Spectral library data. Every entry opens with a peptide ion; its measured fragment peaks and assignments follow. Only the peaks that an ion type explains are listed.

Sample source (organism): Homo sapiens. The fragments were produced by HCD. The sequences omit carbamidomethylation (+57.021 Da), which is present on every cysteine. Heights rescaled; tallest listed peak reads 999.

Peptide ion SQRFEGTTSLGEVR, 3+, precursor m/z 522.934
994.4635(94) (b9); 976.4520(141) (b9-H2O)
966.4678(27) (a9); 919.4838(21) (y9)
907.4268(53) (b8); 889.4222(42) (b8-H2O)
879.4358(25) (a8); 806.3817(133) (b7)
788.3705(98) (b7-H2O); 778.3842(46) (a7)
761.4185(146) (y7); 705.3337(132) (b6)
676.3514(27) (y12++); 660.3703(433) (y6)
648.3128(132) (b5); 642.3616(26) (y6-H2O)
620.3178(28) (a5); 573.3387(388) (y5)
519.2692(29) (b4); 490.2464(30) (internal-RFEG)
488.7300(62) (b9-H2O++); 460.2531(999) (y4)
445.2109(73) (b8-H2O++); 443.2271(28) (y4-NH3)
442.2383(20) (y4-H2O); 433.2200(12) (internal-RFE)
403.6955(20) (b7++); 403.2317(55) (y3)
394.6895(34) (b7-H2O++); 372.2033(48) (b3)
353.1733(16) (b6++); 330.6915(13) (y6++)
324.6578(14) (b5++); 287.1727(29) (y5++)
277.1192(24) (internal-FE); 274.1884(308) (y2)
257.1619(38) (y2-NH3); 249.1239(19) (internal-FE-CO)
216.0986(26) (b2); 201.1243(31) (internal-SL)
189.0875(32) (internal-TS); 187.0721(28) (internal-EG)
175.1201(83) (y1); 173.1292(87) (internal-SL-CO)
171.0773(34) (internal-TS-H2O); 161.0929(29) (internal-TS-CO)
159.0771(21) (internal-GT); 158.0933(16) (y1-NH3)
141.0665(18) (internal-GT-H2O); 131.0824(12) (internal-GT-CO)
120.0814(45) (immonium F)
ID confidence: 99%